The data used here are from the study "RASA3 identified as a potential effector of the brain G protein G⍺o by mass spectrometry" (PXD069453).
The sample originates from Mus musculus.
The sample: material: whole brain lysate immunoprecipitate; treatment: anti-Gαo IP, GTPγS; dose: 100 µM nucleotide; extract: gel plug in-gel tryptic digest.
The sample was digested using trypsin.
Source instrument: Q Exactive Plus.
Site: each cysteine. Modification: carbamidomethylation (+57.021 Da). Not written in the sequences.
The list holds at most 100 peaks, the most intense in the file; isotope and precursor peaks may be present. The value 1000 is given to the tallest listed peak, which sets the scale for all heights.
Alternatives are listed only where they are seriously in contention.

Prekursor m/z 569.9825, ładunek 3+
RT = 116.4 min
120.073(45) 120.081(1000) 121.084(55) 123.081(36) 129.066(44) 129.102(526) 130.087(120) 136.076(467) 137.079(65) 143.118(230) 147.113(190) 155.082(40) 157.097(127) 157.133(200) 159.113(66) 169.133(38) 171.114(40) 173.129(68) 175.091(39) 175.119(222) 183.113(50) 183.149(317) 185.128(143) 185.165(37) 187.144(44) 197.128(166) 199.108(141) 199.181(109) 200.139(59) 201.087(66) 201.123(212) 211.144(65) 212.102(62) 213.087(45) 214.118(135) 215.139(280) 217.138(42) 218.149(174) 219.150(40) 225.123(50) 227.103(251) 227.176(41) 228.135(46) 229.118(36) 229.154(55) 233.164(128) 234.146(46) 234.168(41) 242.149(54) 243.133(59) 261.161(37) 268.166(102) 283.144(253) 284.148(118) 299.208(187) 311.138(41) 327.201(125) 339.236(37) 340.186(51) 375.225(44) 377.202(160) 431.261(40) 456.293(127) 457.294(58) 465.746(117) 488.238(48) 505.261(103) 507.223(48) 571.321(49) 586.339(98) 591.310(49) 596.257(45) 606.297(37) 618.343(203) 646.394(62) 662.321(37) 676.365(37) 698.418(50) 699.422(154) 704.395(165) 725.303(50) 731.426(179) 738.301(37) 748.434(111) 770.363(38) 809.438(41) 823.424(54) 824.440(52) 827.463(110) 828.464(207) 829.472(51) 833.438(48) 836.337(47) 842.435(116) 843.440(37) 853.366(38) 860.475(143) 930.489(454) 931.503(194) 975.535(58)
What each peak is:
imm(F)	120.081
b2^2+	129.102
y5	618.343
y8	931.503
y1	147.113
y6	731.426
y3	377.202
y7	860.475
y1-NH3	130.087
y4	505.261
b5	646.394
imm(F) 13C	121.084
y4-NH3	488.238
Putative peptide: KKEFIMAELLQTEK (very strong, 99%)
Calculated mass: 1706.9277 Da; Error: -1.2 ppm; Intensity explained: 26%; Bonds covered: 9 of 13; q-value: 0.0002; Protein match: Kalirin (Kalrn, A2CG49); Protein positions: 1254-1267; Species: Mus musculus